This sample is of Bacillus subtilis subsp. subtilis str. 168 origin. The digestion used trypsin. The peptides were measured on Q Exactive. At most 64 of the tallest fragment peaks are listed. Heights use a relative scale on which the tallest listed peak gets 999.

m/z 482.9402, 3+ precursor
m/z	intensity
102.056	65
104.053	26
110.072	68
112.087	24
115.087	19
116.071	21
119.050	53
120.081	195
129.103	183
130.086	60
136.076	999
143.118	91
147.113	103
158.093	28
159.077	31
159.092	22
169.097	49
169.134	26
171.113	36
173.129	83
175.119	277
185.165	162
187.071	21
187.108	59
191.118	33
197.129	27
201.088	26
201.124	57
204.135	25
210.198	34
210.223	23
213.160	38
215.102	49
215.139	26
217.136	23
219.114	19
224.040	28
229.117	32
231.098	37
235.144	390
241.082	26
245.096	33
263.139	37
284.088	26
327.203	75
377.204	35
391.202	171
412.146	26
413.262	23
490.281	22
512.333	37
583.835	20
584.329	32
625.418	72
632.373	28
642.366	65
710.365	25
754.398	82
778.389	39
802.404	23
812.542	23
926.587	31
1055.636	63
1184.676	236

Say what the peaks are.
y1 +R at 175.12, y7 at 812.54, y8 +N at 926.59, y9 +E at 1055.64, y10 +E at 1184.68, y11++ +V at 642.37, b2 +YV at 263.14, y1-NH3 at 158.09, y3-NH3 at 413.26, y4-NH3 at 512.33, y5-NH3 at 625.42, y10-H2O++ at 583.84, y10-NH3++ at 584.33, a2 at 235.14, internal GI-CO at 143.12, internal GI at 171.11, internal IV-CO at 185.17, internal VE-CO at 201.12, internal IV at 213.16, internal VE at 229.12, Imm-E at 102.06, Imm-R-NH3 at 112.09, Imm-Y at 136.08

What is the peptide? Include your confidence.
YVEENGIIVVRR [99%]

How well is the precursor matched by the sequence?
Computed m/z 482.9403, giving -0.2 ppm error.

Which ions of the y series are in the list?
y1, y7, y8, y9, y10 and y11.

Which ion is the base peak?
The m/z 136.076 peak is Imm-Y, meaning the immonium ion of tyrosine.

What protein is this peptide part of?
Lipoate-protein ligase LplJ (lplJ, O07608), residues 58 to 69.